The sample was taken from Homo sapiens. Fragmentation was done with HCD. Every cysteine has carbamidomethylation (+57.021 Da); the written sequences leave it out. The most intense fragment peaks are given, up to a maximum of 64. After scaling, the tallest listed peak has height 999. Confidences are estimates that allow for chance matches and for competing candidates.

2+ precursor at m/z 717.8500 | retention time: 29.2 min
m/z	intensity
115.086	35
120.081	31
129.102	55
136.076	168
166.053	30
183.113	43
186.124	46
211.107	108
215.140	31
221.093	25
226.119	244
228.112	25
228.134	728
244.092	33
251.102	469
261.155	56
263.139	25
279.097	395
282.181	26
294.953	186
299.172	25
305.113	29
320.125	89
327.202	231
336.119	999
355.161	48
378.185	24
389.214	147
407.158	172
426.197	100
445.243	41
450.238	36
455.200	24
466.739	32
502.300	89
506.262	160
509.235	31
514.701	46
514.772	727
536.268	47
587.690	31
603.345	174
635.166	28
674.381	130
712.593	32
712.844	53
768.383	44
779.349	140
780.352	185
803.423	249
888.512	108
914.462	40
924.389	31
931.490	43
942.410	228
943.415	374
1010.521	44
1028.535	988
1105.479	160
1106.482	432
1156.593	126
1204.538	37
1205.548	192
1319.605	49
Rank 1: DYGAPQEATLGANK
Reliability: 0.99
PTMs: none; Mass error: +4.7 ppm; Bonds covered: 10 of 13; Protein match: Peptidyl-prolyl cis-trans isomerase FKBP10 (FKBP10, Q96AY3); Residues: 421-434; Organism: Homo sapiens
Fragment annotation:
115.086	35	n/a
120.081	31	n/a
129.102	55	y1-H2O
136.076	168	immonium Y
166.053	30	n/a
183.113	43	n/a
186.124	46	n/a
211.107	108	n/a
215.140	31	internal-TL
221.093	25	internal-YG
226.119	244	internal-PQ
228.112	25	n/a
228.134	728	n/a
244.092	33	n/a
251.102	469	a2
261.155	56	y2
263.139	25	n/a
279.097	395	b2
282.181	26	n/a
294.953	186	n/a
299.172	25	n/a
305.113	29	n/a
320.125	89	n/a
327.202	231	n/a
336.119	999	b3
355.161	48	internal-PQE
378.185	24	n/a
389.214	147	y4
407.158	172	b4
426.197	100	internal-APQE
445.243	41	n/a
450.238	36	n/a
455.200	24	n/a
466.739	32	n/a
502.300	89	y5
506.262	160	y10-NH3++
509.235	31	n/a
514.701	46	n/a
514.772	727	y10++
536.268	47	n/a
587.690	31	n/a
603.345	174	y6
635.166	28	n/a
674.381	130	y7
712.593	32	n/a
712.844	53	n/a
768.383	44	n/a
779.349	140	n/a
780.352	185	n/a
803.423	249	y8
888.512	108	n/a
914.462	40	y9-NH3
924.389	31	n/a
931.490	43	y9
942.410	228	n/a
943.415	374	n/a
1010.521	44	y10-H2O
1028.535	988	y10
1105.479	160	n/a
1106.482	432	n/a
1156.593	126	y12
1204.538	37	n/a
1205.548	192	n/a
1319.605	49	n/a